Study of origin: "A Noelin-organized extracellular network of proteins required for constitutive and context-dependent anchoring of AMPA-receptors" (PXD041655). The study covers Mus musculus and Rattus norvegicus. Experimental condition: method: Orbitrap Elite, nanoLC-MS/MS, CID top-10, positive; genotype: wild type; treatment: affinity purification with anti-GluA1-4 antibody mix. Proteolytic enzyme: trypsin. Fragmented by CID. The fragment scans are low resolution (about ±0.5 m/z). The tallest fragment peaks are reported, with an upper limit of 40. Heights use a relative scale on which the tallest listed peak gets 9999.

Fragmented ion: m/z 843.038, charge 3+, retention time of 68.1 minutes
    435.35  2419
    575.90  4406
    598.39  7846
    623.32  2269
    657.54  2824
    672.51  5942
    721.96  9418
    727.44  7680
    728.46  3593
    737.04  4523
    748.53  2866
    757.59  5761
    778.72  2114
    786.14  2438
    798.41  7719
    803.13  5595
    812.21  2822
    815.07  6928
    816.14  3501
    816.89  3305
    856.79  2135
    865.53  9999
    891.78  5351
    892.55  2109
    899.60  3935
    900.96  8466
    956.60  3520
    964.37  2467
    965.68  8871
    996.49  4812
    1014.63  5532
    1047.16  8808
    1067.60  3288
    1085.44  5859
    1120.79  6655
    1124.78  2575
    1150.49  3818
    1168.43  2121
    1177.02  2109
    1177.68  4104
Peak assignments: 435.35 [y3 +FLR] | 598.39 [y4 +Y] | 727.44 [y5 +E] | 798.41 [y6 +A] | 899.60 [y7 +T] | 1014.63 [y8 +D] | 1085.44 [y9 +A] | 623.32 [b5] | 964.37 [b8 +PED] | 1150.49 [b10 +AD] | 575.90 [b10^2] | 657.54 [b11^2 +Y] | 721.96 [b12^2 +E] | 757.59 [b13^2 +A] | 815.07 [b14^2 +D] | 865.53 [b15^2 +T] | 900.96 [b16^2 +A] | 965.68 [b17^2 +E] | 1047.16 [b18^2 +Y] | 1120.79 [b19^2 +F] | 1177.02 [b20^2 +L] | 748.53 [b13-H2O^2] | 856.79 [b15-H2O^2 or b15-NH3^2] | 1168.43 [b20-H2O^2 or b20-NH3^2] | 728.46 [y5 isotope]
Candidate: QID[Dehydrated]HFPEDADYEADTAEYFLR 30% / QIDHFPED[Dehydrated]ADYEADTAEYFLR 20% / QIDHFPE[Dehydrated]DADYEADTAEYFLR 15% / QIDHFPEDAD[Dehydrated]YEADTAEYFLR 10%
Localization is not certain.
Precursor neutral mass: 2526.092 Da